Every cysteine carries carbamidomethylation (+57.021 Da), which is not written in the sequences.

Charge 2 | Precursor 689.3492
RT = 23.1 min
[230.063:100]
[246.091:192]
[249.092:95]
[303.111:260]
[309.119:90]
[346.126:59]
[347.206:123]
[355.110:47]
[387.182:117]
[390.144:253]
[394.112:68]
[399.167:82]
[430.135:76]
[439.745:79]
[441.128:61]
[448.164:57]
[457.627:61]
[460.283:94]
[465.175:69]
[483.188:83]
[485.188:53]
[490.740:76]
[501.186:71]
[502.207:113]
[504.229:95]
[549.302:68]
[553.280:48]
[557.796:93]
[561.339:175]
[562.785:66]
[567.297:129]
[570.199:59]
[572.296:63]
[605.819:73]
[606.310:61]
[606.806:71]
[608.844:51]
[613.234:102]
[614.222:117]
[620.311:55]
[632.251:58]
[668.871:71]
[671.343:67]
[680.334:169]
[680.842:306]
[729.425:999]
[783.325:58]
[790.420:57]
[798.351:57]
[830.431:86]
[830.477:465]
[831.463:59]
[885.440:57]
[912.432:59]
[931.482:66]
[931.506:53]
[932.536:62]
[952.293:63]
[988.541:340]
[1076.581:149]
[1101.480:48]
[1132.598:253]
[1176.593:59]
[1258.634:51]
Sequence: MNGSGTTPATLTAR
Confidence: 90%
Also possible: -
Mods: none
Share of listed intensity explained: 52%
Cleavages seen: 9 of 13
Taxon: Caulobacter vibrioides
Precursor neutral mass: 1376.684 Da
Peak labels: b2 at 246.091 | b3 at 303.111 | y3 at 347.206 | b4 at 390.144 | b5-NH3 at 430.135 | y4 at 460.283 | y12-H2O 2+ at 557.796 | y5 at 561.339 | precursor-H2O 2+ at 680.334 | precursor-NH3 2+ at 680.842 | y7 at 729.425 | y8 at 830.477 | y9 at 931.506 | y10 at 988.541 | y12 at 1132.598

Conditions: This sample is of Caulobacter vibrioides NA1000 origin. The study examines how Caulobacter vibrioides delivers copper to its aa3-type and cbb3-type cytochrome c oxidases, including the roles of the FixI ATPase, the PccA chaperone, CtaG and the outer membrane receptor TccA. Label-free proteomics compared whole-cell proteomes of wild type and Cu-trafficking or oxidase mutants, and of cells grown aerobically or microaerobically in PYE medium. Recorded for this sample: strain: NA1000; material: whole cells. The peptides come from proteins digested with trypsin. Acquisition instrument: timsTOF Pro.